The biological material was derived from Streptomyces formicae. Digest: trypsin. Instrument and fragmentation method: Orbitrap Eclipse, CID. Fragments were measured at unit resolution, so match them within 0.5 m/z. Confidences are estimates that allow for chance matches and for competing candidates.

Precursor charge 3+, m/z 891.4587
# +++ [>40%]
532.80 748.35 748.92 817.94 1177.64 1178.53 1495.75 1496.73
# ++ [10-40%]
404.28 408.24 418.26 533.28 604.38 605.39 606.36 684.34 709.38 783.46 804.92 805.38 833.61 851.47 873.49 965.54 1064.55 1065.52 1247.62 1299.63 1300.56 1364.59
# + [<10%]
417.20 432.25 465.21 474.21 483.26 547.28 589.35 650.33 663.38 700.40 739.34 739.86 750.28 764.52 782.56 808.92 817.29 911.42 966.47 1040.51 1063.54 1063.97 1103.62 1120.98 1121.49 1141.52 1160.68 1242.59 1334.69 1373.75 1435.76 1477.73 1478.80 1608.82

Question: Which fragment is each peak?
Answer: y3+ (432.25), y4+ (547.28), y5+ (684.34), y6+ (783.46), y8+ (1040.51), y9+ (1141.52), y10+ (1242.59), y11+ (1299.63), y11++ (650.33), y13+ (1495.75), y13++ (748.35), y14+ (1608.82), y14++ (804.92), b1+ (404.28), b3+ (606.36), b4+ (663.38), b5+ (750.28), b6+ (851.47), b7+ (965.54), b7++ (483.26), b8+ (1064.55), b8++ (532.80), b9+ (1177.64), b11+ (1373.75), b14++ (817.29), b18++ (1063.54), b19++ (1120.98), y13-H2O+ (1477.73), y13-H2O++ (739.34), b9-NH3+ (1160.68), b7+ isotope (966.47), b8+ isotope (1065.52), b9+ isotope (1178.53), y11+ isotope (1300.56), y13-H2O+ isotope (1478.80), y13+ isotope (1496.73)

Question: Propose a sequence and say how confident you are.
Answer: [+304.2071]-VSDGSTNVLPVGTTEQVHDAWR
Match confidence: 0.99